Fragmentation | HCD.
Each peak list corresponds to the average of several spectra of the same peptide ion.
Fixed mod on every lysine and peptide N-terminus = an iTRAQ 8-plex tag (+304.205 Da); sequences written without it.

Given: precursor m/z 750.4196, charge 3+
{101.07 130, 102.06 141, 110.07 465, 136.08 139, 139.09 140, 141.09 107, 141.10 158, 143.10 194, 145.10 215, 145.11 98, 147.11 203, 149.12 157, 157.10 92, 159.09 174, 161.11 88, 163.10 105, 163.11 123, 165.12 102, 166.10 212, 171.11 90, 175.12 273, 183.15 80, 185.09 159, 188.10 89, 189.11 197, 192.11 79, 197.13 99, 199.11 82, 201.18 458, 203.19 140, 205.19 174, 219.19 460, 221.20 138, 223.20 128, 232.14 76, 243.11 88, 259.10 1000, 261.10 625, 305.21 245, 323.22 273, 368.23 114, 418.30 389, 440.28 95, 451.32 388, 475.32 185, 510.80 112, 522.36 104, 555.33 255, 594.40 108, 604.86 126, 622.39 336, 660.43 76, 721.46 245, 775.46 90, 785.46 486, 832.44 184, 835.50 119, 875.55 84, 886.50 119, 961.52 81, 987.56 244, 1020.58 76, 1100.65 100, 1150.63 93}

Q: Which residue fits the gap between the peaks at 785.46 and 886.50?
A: The step is 101.04; threonine (T) has residue mass 101.05 and matches it.

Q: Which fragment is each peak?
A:
- 175.12: y1 +R
- 785.46: y7
- 886.50: y8 +T
- 987.56: y9 +T
- 1100.65: y10 +I
- 418.30: b1 +L
- 475.32: b2 +G
- 622.39: b3 +F
- 721.46: b4 +V
- 835.50: b5 +N
- 1020.58: b7 +QG
- 368.23: y3-17
- 594.40: a3
- 101.07: immonium Q
- 102.06: immonium E
- 305.21: tag ion

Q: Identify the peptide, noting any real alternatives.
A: LGFVNQGEITTPTTTPIR (prob. 0.99)

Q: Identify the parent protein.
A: Probable acyltransferase FabY (fabY, P0ADQ2), residues 136 to 153.

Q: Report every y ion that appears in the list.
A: y1, y7, y8, y9 and y10.